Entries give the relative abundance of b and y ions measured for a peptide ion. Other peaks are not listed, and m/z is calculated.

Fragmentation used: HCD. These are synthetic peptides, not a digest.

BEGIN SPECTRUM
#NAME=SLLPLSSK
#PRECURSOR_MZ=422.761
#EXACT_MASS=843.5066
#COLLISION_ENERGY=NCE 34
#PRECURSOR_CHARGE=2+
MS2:
147.11/38 "y_1"; 201.12/63 "b_2"; 234.14/16 "y_2";
266.16/16 "y_5^2"; 321.18/45 "y_3"; 322.70/2 "y_6^2";
411.26/4 "b_4"; 434.26/17 "y_4"; 531.31/100 "y_5";
644.40/37 "y_6"
END SPECTRUM

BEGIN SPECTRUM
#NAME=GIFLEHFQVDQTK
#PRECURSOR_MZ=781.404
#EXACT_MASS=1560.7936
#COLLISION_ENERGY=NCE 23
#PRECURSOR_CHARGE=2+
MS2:
147.11/26 "y_1"; 248.16/34 "y_2"; 318.18/66 "b_3";
376.22/48 "y_3"; 431.27/22 "b_4"; 491.25/39 "y_4";
501.75/14 "y_8^2"; 560.31/22 "b_5"; 566.28/17 "y_9^2";
590.31/19 "y_5"; 622.82/42 "y_10^2"; 696.35/100 "y_11^2";
697.37/58 "b_6"; 708.35/9 "b_12^2"; 718.37/30 "y_6";
844.44/29 "b_7"; 865.44/61 "y_7"; 972.49/18 "b_8";
1002.50/69 "y_8"; 1071.56/32 "b_9"; 1131.54/49 "y_9";
1186.59/44 "b_10"; 1244.63/20 "y_10"; 1314.65/15 "b_11";
1415.70/12 "b_12"
END SPECTRUM

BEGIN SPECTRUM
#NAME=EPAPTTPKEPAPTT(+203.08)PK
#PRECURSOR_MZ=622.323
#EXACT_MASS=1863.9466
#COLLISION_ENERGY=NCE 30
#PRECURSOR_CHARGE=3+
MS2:
227.10/2 "b_2"; 244.17/14 "y_2"; 411.72/2 "b_8^2";
457.75/2 "y_7^2"; 634.84/3 "y_10^2"; 659.34/2 "b_13^2";
685.36/2 "y_11^2"; 746.39/10 "y_5"; 784.41/5 "y_13^2";
817.43/1 "y_6"; 819.93/2 "y_14^2"; 822.44/100 "b_8";
914.48/6 "y_7"
END SPECTRUM

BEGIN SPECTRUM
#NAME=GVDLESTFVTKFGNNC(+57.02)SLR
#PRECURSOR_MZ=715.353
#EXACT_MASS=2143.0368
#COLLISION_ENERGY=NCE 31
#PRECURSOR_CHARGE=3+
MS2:
157.10/48 "b_2"; 175.12/44 "y_1"; 272.12/100 "b_3";
288.20/5 "y_2"; 375.24/6 "y_3"; 385.21/7 "b_4";
535.27/14 "y_4"; 548.27/17 "y_9^2"; 598.80/34 "y_10^2";
601.28/4 "b_6"; 648.33/22 "y_11^2"; 721.86/32 "y_12^2";
763.35/8 "y_6"; 772.39/29 "y_13^2"; 815.90/76 "y_14^2";
820.37/52 "y_7"; 880.43/82 "y_15^2"; 936.97/23 "y_16^2";
967.44/71 "y_8"; 985.47/7 "b_18^2"; 994.48/78 "y_17^2";
1095.54/31 "y_9"; 1196.58/43 "y_10"; 1295.65/18 "y_11"
END SPECTRUM